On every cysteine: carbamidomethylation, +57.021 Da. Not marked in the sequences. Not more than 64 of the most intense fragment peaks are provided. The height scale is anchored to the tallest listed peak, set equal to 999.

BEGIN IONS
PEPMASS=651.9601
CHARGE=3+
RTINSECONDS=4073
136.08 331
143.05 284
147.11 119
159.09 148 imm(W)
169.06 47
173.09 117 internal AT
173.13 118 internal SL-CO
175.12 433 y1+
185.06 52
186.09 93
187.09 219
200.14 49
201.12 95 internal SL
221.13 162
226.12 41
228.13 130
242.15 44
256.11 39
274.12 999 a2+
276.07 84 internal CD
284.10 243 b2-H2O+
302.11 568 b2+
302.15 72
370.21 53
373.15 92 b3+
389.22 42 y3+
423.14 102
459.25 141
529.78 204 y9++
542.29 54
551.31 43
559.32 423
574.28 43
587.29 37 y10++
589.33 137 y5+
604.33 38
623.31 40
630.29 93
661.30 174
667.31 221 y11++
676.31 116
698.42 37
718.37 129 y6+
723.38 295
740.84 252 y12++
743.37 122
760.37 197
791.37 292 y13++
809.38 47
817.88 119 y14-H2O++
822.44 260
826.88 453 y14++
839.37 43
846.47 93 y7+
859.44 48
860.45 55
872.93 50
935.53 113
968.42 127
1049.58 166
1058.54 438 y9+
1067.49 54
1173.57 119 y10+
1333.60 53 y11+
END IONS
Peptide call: DWATFCDPDKESLVDR
Estimated confidence: 0.99
Precursor error: +0.5 ppm | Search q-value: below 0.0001 | From protein: Multisubunit potassium/proton antiporter, PhaG subunit (Pden_0702, A1AZX0) | Taxon: Paracoccus denitrificans | Order taken from the database: D1-W2, P8-D9, S12-L13, V14-D15

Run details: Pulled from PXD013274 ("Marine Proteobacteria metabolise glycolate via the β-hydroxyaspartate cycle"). Derived from Paracoccus denitrificans PD1222. Conditions of this sample: strain: PD1222; material: cells; time: mid-exponential phase; extract: SDS lysate, tryptic peptides (SP3). Proteins were subjected to digestion with trypsin. Tandem mass spectra were obtained on Q Exactive.